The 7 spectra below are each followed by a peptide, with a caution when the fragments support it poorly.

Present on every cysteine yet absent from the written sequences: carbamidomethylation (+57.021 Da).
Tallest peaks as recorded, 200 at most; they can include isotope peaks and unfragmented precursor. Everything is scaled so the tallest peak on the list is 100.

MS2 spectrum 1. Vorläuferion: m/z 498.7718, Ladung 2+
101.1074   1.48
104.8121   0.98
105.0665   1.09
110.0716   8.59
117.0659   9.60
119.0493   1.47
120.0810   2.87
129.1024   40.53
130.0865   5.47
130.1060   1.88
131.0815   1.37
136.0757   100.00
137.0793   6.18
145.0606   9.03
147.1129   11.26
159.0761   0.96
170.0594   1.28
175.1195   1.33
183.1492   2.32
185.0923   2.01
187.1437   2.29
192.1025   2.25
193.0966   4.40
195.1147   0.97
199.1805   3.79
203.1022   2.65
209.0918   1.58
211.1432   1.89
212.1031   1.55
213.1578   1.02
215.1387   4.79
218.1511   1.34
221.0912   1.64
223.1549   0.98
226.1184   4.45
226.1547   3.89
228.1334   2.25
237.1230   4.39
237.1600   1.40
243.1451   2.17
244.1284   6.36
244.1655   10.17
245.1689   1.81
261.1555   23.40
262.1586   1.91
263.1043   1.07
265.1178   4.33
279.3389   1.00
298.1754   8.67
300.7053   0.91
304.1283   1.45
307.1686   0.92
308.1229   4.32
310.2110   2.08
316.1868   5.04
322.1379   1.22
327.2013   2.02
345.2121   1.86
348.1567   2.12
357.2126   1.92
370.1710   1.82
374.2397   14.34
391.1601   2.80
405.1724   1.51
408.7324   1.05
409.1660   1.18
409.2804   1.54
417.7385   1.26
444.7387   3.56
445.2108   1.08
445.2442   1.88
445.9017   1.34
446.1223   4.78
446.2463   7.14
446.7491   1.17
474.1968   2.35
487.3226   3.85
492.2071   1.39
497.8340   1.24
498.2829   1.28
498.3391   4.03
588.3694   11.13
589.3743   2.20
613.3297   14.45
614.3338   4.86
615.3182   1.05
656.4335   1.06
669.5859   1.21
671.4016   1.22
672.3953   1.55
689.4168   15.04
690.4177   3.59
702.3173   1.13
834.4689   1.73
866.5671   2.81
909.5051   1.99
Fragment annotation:
147.1129	y(1) +K
261.1555	y(2) +N
374.2397	y(3) +L
487.3226	y(4) +L
244.1655	y(4)++
228.1334	b(2) +QV
129.1024	y(1)-H2O
130.0865	y(1)-NH3
243.1451	y(2)-H2O
244.1284	y(2)-NH3
357.2126	y(3)-NH3
101.1074	imm K
130.1060	y(1)-H2O isotope
262.1586	y(2) isotope
Putative peptide: QVLS[Phospho]LLNK isolated at M+2
Assignment confidence: very likely
Observed mass: 995.529 Da (M+2 peak)
Stretches of unproven order: Q1-V2, L3-S4

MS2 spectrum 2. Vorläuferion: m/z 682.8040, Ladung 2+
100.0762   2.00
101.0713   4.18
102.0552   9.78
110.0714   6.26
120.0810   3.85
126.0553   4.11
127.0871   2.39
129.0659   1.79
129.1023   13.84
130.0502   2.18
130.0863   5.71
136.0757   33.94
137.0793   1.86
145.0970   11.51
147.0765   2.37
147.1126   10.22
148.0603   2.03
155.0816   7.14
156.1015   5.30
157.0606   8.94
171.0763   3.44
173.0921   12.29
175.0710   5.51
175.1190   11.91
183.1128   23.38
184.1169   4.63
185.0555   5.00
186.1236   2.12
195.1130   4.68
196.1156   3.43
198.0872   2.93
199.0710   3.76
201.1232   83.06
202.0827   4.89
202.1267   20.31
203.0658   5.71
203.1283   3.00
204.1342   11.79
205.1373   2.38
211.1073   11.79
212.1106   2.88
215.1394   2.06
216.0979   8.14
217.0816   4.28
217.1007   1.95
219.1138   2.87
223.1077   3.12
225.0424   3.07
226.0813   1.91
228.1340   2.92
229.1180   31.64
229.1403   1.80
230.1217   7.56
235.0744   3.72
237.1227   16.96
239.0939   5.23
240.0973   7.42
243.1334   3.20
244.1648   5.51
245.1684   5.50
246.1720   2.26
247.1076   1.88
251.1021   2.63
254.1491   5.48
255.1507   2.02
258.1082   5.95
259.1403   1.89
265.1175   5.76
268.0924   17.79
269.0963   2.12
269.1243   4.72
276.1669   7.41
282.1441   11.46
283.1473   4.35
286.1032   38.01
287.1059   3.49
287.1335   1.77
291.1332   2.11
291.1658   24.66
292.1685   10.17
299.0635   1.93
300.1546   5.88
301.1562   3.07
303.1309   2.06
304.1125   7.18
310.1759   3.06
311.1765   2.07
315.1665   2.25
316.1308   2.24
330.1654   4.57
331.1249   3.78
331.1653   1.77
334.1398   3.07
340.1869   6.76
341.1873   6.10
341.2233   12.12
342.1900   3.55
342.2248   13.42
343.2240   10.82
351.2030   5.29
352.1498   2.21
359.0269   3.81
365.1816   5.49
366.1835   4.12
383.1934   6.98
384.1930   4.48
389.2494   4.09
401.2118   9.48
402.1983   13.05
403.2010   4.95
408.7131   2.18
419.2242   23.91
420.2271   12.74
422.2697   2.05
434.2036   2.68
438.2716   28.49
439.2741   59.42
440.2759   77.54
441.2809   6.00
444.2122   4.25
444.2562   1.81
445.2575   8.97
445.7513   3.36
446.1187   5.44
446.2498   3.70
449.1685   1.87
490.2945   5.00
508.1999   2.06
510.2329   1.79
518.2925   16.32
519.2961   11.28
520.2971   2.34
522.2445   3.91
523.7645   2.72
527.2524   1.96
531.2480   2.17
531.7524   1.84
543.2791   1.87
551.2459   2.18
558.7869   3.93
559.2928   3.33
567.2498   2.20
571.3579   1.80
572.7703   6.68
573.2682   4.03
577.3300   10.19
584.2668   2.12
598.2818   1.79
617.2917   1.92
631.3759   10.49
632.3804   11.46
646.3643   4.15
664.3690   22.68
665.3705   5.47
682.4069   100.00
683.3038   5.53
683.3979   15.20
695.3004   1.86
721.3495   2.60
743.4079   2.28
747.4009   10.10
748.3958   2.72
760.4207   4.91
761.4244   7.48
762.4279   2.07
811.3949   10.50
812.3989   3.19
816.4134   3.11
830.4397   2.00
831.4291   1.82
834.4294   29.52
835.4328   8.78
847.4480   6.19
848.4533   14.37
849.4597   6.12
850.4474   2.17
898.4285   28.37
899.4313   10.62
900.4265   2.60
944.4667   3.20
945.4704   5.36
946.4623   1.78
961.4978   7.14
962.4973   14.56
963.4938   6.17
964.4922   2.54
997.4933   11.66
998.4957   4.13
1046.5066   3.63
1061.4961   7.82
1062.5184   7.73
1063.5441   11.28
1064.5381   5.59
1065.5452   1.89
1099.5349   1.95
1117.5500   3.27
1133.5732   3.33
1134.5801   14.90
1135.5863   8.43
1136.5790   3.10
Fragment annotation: none made
Putative peptide: no reliable match
Observed mass: 1363.593 Da

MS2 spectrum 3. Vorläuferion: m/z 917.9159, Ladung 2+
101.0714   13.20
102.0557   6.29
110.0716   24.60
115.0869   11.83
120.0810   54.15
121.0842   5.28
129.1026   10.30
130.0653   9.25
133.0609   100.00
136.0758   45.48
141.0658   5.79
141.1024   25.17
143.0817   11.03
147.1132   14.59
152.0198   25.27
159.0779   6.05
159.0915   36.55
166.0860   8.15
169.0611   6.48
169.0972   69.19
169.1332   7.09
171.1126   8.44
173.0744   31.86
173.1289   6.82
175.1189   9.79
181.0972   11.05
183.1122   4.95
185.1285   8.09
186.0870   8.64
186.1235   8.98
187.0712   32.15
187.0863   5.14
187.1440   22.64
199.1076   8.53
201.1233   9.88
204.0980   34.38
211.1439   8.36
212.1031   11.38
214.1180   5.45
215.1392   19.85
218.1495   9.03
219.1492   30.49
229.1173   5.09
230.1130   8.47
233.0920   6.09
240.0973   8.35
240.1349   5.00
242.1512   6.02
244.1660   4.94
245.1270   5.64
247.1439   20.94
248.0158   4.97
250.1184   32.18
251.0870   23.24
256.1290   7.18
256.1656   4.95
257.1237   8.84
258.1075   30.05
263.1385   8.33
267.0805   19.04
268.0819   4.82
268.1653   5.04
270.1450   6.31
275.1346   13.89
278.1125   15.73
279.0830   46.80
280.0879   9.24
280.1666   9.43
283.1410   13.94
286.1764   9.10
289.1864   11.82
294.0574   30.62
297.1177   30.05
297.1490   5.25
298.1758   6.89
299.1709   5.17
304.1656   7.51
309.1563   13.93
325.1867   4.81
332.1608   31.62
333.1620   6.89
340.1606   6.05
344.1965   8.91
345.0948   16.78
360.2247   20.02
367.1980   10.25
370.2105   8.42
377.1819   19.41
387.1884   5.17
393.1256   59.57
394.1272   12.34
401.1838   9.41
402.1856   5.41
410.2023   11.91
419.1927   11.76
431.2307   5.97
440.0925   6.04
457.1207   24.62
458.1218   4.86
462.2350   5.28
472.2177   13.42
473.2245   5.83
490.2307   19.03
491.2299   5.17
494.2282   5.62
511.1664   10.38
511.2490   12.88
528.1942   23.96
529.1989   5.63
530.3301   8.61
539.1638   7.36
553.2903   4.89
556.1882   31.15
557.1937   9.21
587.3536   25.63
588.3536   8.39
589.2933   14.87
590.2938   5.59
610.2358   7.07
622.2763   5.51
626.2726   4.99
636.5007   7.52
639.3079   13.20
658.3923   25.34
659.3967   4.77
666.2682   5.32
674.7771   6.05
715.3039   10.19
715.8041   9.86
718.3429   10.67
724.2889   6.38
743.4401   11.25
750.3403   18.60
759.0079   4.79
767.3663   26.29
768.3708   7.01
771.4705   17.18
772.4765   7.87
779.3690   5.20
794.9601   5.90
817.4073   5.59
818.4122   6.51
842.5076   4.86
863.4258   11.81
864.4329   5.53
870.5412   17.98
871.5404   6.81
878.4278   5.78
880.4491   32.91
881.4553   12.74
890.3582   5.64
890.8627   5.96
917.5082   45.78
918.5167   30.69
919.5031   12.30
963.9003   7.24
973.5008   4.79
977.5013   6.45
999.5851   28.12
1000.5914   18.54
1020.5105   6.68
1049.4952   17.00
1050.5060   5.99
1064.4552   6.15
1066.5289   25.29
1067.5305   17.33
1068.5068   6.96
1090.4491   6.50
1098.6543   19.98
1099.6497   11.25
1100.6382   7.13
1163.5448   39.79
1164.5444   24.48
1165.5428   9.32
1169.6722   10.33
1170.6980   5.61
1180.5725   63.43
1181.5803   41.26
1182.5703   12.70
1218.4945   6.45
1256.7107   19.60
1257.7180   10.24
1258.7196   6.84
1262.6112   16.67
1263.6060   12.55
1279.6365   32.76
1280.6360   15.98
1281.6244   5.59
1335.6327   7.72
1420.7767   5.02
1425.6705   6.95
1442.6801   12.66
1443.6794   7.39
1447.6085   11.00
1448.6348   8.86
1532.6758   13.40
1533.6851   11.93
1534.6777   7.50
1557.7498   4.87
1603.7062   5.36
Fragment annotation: none made
Putative peptide: unidentified
Observed mass: 1833.817 Da

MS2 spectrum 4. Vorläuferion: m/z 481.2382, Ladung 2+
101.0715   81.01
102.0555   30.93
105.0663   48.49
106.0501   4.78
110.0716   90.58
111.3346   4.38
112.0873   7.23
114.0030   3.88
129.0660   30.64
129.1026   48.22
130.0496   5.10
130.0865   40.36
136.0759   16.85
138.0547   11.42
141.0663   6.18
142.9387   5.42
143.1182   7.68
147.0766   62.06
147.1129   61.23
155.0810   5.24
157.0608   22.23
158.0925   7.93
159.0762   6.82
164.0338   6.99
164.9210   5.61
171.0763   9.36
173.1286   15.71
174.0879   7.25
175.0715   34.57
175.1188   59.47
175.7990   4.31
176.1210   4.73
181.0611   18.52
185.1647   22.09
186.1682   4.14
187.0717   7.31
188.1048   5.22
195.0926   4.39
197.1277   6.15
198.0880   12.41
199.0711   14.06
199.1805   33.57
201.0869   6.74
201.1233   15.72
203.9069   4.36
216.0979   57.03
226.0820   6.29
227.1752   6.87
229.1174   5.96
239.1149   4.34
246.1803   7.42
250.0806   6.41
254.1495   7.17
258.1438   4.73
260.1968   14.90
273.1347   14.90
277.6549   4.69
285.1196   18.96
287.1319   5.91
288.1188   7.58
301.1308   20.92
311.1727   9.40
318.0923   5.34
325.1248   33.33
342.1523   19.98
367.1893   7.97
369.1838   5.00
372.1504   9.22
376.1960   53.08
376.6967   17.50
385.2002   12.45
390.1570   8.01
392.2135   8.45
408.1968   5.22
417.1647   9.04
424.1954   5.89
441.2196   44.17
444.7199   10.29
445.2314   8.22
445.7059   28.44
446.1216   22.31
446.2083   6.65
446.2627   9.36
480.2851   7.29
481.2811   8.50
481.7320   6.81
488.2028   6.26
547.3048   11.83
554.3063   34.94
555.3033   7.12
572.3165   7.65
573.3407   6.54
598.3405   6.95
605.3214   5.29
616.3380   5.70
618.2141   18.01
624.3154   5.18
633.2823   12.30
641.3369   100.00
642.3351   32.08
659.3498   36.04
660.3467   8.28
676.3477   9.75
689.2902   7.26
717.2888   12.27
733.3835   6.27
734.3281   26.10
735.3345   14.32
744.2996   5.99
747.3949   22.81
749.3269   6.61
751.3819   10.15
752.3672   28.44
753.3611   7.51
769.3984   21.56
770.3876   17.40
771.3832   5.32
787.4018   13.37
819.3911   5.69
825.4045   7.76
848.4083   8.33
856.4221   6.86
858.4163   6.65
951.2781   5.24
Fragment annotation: none made
Putative peptide: unidentified
Observed mass: 960.462 Da

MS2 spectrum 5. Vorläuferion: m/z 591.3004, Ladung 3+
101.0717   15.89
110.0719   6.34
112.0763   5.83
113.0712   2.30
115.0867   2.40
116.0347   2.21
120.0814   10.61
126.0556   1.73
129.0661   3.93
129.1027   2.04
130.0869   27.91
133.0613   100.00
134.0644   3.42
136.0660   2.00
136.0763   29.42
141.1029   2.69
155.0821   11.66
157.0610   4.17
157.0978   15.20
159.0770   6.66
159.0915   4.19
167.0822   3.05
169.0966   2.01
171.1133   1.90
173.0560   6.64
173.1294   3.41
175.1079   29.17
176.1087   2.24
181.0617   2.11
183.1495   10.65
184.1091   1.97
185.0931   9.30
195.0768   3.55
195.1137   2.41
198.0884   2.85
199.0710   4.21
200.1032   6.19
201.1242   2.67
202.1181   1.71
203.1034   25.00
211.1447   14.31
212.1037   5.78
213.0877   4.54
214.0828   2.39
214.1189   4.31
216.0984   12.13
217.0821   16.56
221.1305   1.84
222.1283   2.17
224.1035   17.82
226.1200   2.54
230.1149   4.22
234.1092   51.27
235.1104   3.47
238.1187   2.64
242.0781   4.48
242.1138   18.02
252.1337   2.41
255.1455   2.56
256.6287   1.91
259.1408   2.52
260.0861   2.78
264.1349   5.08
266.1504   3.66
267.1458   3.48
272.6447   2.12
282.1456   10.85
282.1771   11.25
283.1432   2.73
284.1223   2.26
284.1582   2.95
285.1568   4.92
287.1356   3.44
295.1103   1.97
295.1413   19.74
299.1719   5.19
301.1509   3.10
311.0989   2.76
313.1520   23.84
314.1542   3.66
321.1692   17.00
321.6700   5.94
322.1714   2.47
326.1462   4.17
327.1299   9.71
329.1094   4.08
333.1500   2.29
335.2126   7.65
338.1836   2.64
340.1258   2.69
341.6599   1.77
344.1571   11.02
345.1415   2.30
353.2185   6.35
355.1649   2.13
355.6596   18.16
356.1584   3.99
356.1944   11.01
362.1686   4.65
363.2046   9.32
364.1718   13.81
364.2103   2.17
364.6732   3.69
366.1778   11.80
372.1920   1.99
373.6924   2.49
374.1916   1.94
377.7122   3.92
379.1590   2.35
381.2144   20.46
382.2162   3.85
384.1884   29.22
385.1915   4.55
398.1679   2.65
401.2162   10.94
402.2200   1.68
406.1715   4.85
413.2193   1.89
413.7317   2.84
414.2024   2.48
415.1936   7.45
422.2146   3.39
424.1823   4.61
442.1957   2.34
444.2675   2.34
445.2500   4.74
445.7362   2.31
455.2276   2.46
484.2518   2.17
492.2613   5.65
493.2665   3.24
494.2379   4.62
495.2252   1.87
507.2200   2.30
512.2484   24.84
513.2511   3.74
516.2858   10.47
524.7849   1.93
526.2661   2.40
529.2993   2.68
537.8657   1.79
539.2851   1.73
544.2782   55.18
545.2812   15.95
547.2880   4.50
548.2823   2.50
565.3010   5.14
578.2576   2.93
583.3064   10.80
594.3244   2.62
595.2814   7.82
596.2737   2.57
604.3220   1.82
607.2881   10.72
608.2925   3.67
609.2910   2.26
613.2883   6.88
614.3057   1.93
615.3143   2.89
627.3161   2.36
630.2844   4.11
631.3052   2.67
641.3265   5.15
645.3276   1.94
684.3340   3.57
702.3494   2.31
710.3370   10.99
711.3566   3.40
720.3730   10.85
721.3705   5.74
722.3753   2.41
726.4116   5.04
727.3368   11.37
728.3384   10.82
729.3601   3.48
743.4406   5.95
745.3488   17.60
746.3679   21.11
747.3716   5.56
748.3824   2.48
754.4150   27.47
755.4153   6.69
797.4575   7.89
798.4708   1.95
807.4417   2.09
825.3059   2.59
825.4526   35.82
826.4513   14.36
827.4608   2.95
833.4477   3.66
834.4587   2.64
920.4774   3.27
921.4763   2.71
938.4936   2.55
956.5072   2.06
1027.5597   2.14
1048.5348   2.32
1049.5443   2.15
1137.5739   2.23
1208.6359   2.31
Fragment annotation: none made
Putative peptide: no reliable match
Observed mass: 1770.879 Da

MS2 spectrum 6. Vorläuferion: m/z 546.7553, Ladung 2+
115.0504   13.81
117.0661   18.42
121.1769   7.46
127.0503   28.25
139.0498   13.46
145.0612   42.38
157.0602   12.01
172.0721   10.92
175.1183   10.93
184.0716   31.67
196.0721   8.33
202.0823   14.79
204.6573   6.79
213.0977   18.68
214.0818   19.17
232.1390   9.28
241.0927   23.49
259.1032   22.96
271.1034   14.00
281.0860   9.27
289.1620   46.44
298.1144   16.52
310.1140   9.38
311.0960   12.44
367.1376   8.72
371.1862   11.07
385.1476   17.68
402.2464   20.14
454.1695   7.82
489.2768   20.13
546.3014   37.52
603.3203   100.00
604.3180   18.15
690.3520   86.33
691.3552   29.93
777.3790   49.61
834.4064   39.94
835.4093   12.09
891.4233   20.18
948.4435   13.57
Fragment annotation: none made
Putative peptide: no reliable match
Observed mass: 1091.496 Da

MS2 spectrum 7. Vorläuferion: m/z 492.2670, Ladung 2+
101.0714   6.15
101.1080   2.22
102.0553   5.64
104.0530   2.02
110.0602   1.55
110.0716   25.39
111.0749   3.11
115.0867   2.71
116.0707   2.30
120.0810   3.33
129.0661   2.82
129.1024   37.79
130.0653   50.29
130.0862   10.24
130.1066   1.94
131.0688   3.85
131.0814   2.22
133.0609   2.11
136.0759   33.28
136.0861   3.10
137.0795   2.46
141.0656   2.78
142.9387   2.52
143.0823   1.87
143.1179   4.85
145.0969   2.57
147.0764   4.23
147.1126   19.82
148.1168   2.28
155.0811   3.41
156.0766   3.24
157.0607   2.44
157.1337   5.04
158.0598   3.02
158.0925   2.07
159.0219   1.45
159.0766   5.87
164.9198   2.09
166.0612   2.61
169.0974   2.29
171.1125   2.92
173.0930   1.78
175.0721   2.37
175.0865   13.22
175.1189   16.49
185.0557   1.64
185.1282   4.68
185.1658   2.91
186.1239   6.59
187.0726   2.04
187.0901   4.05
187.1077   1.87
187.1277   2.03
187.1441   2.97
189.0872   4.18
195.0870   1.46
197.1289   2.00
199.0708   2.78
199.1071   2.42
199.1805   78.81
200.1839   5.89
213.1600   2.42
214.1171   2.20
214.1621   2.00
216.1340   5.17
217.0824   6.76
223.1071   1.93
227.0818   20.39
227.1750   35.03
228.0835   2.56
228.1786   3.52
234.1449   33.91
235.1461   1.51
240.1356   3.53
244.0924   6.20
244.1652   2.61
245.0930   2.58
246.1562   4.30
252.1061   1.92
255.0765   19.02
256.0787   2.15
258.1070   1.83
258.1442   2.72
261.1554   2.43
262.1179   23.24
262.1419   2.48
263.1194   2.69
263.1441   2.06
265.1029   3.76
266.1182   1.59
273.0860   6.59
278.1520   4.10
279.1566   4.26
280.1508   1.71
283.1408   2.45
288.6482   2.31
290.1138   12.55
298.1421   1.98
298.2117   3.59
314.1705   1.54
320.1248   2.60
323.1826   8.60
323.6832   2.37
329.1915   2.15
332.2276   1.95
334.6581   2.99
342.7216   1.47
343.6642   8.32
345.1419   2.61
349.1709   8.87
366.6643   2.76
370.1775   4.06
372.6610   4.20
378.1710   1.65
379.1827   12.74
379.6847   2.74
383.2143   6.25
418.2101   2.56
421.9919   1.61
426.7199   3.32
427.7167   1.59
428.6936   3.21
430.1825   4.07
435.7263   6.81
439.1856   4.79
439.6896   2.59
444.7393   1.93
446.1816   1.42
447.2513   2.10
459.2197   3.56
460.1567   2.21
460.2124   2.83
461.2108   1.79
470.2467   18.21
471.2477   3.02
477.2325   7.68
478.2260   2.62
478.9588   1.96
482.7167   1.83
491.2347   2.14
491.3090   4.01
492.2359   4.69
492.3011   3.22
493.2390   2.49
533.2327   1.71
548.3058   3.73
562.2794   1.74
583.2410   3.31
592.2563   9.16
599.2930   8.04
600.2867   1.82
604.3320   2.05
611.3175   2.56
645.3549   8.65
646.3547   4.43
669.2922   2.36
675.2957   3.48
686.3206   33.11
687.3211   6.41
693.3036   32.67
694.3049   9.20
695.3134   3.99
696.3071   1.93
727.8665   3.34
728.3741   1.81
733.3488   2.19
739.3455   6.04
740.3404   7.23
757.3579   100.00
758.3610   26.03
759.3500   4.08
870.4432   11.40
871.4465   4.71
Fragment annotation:
147.1126	y(1) +K
234.1449	y(2) +S
349.1709	y(3) +D
757.3579	y(6) +VKT[Phospho]
379.1827	y(6)++
870.4432	y(7) +I
435.7263	y(7)++
227.1750	b(2) +LI
129.1024	y(1)-H2O
130.0862	y(1)-NH3
216.1340	y(2)-H2O
739.3455	y(6)-H2O
740.3404	y(6)-NH3
370.1775	y(6)-H2O++
426.7199	y(7)-H2O++
733.3488	b(6)-NH3
199.1805	a(2)
101.1080	imm K
130.1066	y(1)-H2O isotope
148.1168	y(1) isotope
200.1839	a(2) isotope
228.1786	b(2) isotope
235.1461	y(2) isotope
379.6847	y(6)++ isotope
758.3610	y(6) isotope
871.4465	y(7) isotope
Putative peptide: LIVKT[Phospho]DSK
Assignment confidence: near certain
Mass error: +9.6 ppm
Observed mass: 982.519 Da
Stretches of unproven order: V3-T5

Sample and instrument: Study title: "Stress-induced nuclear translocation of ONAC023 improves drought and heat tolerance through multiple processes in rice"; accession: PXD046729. Organism(s): Oryza sativa. Data were collected on LTQ Orbitrap Velos.